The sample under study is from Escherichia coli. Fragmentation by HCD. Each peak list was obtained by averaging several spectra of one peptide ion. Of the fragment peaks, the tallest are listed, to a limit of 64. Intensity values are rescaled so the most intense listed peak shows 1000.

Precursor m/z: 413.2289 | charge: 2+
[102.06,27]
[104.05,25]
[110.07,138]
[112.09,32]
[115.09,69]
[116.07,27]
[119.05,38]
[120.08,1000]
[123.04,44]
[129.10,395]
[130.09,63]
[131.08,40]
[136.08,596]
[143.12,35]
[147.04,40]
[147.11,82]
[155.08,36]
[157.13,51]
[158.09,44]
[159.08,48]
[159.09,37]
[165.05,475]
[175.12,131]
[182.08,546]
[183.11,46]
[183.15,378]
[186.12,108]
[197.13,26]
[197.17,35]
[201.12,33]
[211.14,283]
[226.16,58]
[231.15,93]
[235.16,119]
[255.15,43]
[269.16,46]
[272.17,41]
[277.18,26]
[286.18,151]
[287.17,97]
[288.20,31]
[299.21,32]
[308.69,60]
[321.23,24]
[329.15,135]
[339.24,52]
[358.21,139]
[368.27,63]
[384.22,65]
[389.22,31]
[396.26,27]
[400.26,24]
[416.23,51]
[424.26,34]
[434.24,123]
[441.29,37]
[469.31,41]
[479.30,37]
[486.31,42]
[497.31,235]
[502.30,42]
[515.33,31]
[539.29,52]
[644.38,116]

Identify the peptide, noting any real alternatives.
TGKPIFY
Confidence in the match: high, 98%
Alternatives: n/a

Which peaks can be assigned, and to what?
182.08: y1
329.15: y2
539.29: y4
159.08: b2
287.17: b3
384.22: b4
497.31: b5
644.38: b6
269.16: b3-H2O
479.30: b5-H2O
131.08: a2
469.31: a5
183.15: int(PI-CO)
186.12: int(GK)
211.14: int(PI)
226.16: int(KP)
339.24: int(KPI)
358.21: int(PIF)
396.26: int(GKPI)
486.31: int(KPIF)
120.08: immonium F
136.08: immonium Y